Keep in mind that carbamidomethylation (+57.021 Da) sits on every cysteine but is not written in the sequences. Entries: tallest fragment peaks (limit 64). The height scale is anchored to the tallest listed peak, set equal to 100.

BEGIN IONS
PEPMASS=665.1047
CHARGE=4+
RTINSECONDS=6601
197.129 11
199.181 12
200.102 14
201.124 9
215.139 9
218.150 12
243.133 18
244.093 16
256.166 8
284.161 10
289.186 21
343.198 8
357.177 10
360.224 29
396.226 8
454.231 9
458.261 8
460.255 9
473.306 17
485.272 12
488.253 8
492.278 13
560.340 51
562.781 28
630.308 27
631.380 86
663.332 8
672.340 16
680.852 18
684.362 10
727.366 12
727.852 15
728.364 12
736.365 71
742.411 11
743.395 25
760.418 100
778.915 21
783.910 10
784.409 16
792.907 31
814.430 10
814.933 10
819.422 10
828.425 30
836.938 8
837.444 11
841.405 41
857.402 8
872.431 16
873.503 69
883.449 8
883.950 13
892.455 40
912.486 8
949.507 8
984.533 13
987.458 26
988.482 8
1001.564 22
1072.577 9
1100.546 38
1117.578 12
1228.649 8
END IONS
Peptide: KSLEGDLEDLKDQIAQLEASLAAAK picked at isotope +1 (prob. 0.90)
Mods: none; Molecular formula: C114H194N30O42; Cleavages seen: 21 of 24; Protein match: Lamin-B1 (LMNB1, P20700); Organism: Homo sapiens; Order not shown by the fragments: K1-S2, L3-E4, G5-D6
Interpreted peaks: y2 at 218.150; y3 at 289.186; y4 at 360.224; y5 at 473.306; y6 at 560.340; y7 at 631.380; y8 at 760.418; y9 at 873.503; y10 at 1001.564; y23^3 at 814.430; b4 at 458.261; b6 at 630.308; b7 at 743.395; b8 at 872.431; b9 at 987.458; b10 at 1100.546; b11 at 1228.649; b12^2 at 672.340; b13^2 at 736.365; b14^2 at 792.907; b15^2 at 828.425; b16^2 at 892.455; b24^3 at 837.444; y2-17 at 201.124; y4-17 at 343.198; y8-18 at 742.411; y10-17 at 984.533; y10-18^2 at 492.278; b12-18^2 at 663.332; b13-18^2 at 727.366; b13-17^2 at 727.852; b14-18^2 at 783.910; b15-18^2 at 819.422; b16-18^2 at 883.449; b16-17^2 at 883.950; internal AQ at 200.102; internal LE-28 at 215.139; internal LE at 243.133; internal DQ at 244.093; internal LAA at 256.166; internal DQI at 357.177; internal LKDQ at 485.272; b14-18^2 M+1 at 784.409

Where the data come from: The sample originates from Homo sapiens. Proteolysis was carried out with trypsin. Peptide fragmentation: HCD.